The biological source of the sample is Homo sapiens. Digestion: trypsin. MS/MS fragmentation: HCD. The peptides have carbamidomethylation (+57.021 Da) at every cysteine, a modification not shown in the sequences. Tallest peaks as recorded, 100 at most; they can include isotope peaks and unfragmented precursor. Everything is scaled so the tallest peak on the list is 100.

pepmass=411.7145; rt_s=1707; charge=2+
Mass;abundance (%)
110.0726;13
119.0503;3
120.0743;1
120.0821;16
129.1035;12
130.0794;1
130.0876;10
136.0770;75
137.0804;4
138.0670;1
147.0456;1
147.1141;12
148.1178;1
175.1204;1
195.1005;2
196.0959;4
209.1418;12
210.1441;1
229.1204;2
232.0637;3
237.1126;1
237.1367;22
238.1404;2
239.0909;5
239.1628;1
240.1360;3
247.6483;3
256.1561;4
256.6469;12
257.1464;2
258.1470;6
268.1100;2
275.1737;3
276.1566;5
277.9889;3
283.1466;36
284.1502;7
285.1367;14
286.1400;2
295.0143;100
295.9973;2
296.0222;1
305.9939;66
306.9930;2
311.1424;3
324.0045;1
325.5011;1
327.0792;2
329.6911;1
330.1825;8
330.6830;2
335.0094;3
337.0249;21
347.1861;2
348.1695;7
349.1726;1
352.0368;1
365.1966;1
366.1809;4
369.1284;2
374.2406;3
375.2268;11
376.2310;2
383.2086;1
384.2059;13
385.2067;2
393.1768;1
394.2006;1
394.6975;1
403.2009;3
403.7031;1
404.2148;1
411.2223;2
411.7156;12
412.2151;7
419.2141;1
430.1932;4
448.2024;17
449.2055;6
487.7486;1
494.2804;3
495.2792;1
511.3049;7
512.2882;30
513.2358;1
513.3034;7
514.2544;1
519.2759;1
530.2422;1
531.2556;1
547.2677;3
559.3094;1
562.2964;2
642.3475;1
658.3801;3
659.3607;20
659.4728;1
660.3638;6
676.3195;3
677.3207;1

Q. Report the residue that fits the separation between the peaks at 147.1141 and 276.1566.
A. The separation is 129.0425, consistent with glutamine (Q) with deamidation at residue mass 129.0426.

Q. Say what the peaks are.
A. 147.1141: y1, 276.1566: y2, 375.2268: y3, 512.2882: y4, 256.6469: y4++, 659.3607: y5, 330.1825: y5++, 311.1424: b2, 448.2024: b3, 547.2677: b4, 676.3195: b5, 129.1035: y1-H2O, 130.0876: y1-NH3, 258.1470: y2-H2O, 494.2804: y4-H2O, 430.1932: b3-H2O, 283.1466: a2, 519.2759: a4, 403.2009: parent-NH3++, 411.7156: parent++, 209.1418: internal HV-CO, 229.1204: internal VQ(deam), 237.1367: internal HV, 285.1367: internal FH, 366.1809: internal HVQ(deam), 384.2059: internal FHV, 110.0726: H immonium, 120.0821: F immonium, 136.0770: Y immonium, 137.0804: Y immonium 13C, 148.1178: y1 13C, 210.1441: internal HV-CO 13C, 238.1404: internal HV 13C, 257.1464: y4++ 13C, 284.1502: a2 13C, 286.1400: internal FH 13C, 330.6830: y5++ 13C, 376.2310: y3 13C, 385.2067: internal FHV 13C, 403.7031: parent-NH3++ 13C, 412.2151: parent++ 13C, 449.2055: b3 13C, 495.2792: y4-H2O 13C, 660.3638: y5 13C, 677.3207: b5 13C

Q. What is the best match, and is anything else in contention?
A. YFHVQ(deam)K
Certainty: confident, 98%

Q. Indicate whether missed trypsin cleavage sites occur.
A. None.

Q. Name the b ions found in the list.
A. b2, b3, b4 and b5.

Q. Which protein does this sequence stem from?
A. AT-rich interactive domain-containing protein 3B (ARID3B, Q8IVW6), residues 121 to 126.